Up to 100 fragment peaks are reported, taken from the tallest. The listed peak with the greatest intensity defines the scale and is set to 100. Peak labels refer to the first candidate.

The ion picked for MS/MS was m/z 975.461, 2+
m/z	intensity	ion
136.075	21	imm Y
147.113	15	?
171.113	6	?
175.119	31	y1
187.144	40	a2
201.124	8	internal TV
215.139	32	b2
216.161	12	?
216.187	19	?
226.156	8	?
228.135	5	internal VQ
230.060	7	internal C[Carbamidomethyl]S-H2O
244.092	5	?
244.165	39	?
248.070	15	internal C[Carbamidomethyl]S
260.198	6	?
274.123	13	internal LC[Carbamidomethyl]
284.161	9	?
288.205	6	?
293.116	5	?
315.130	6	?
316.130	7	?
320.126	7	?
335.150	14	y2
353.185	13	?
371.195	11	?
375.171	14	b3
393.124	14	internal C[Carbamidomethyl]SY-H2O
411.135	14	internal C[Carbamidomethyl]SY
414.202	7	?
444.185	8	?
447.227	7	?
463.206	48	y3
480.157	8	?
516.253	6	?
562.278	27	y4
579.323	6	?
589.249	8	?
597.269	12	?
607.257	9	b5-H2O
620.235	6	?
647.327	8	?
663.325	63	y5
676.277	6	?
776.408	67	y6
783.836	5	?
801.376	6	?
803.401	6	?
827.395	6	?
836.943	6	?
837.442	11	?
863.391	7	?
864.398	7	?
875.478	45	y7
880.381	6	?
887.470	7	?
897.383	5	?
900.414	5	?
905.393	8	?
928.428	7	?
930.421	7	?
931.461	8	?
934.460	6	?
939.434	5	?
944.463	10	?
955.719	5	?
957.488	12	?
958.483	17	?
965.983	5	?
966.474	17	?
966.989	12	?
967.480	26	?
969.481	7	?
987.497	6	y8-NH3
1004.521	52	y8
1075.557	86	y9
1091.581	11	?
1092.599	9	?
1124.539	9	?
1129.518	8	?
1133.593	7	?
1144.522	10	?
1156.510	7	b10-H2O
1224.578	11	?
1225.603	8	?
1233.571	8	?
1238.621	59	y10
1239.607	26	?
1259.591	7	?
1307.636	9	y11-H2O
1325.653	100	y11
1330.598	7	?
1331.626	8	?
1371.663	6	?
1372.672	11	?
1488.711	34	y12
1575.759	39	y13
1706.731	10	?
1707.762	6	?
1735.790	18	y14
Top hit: TLC[Carbamidomethyl]SYSYAEVLTVQC[Carbamidomethyl]R
P(correct): 99%
PTMs: carbamidomethylation on C3 and carbamidomethylation on C15; Explained intensity: 58%; Source protein: Myosin XVB (Myo15b, I7HPW8); Species: Mus musculus; Neutral mass: 1948.907 Da; Order not shown by the fragments: T1-L2

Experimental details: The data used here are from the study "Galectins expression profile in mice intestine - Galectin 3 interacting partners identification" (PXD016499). Taxonomy: Mus musculus. The study asks whether glycolipid- and galectin-driven (GL-Lect) endocytosis operates in mouse intestinal enterocytes. Galectins in jejunum enterocyte lysates were enriched with lactose beads and identified by MS. His-tagged galectin-3 bound to jejunum (versus PBS alone) was pulled down with Ni-NTA to identify its binding partners. Recorded for this sample: strain: C57BL/6; material: jejunum enterocytes. Proteins were proteolysed with trypsin. Fragmentation = HCD.